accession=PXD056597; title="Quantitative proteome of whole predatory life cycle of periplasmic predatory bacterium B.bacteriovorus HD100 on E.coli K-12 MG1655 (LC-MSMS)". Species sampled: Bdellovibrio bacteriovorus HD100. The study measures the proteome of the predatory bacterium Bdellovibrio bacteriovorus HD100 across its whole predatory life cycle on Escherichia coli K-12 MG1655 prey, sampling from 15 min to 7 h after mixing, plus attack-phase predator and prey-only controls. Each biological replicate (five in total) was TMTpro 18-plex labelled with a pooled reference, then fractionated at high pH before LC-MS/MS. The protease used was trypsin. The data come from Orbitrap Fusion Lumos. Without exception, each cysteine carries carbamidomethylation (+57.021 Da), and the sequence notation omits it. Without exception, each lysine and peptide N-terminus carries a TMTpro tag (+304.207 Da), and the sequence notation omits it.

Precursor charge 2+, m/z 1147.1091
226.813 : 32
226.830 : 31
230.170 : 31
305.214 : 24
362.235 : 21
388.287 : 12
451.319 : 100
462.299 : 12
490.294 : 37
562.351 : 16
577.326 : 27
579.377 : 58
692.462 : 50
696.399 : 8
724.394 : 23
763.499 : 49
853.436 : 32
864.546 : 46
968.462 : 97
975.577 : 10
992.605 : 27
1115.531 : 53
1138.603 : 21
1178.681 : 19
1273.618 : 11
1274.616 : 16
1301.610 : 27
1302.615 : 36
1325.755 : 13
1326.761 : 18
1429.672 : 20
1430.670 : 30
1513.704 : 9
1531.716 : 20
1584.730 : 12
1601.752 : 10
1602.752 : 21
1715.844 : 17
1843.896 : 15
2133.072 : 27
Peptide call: GQSFEDFWQTALQK
Chance of being right: 0.99
Modifications: only the fixed ones
Mass error: +0.0 ppm
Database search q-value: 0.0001
Source protein: Molybdopterin oxidoreductase, iron-sulfur binding subunit (hmoA, Q6MML9)
Organism: Bdellovibrio bacteriovorus
Precursor neutral mass: 2292.204 Da
Fragment assignments: 305.214 -> cleaved tag, 362.235 -> b1, 451.319 -> y1, 462.299 -> a2, 490.294 -> b2, 562.351 -> y2-NH3, 577.326 -> b3, 579.377 -> y2, 692.462 -> y3, 696.399 -> a4, 724.394 -> b4, 763.499 -> y4, 853.436 -> b5, 864.546 -> y5, 968.462 -> b6, 975.577 -> y6-NH3, 992.605 -> y6, 1115.531 -> b7, 1138.603 -> parent-NH3++, 1178.681 -> y7, 1273.618 -> a8, 1274.616 -> a8 M+1, 1301.610 -> b8, 1302.615 -> b8 M+1, 1325.755 -> y8, 1326.761 -> y8 M+1, 1429.672 -> b9, 1430.670 -> b9 M+1, 1584.730 -> b11-NH3, 1601.752 -> b11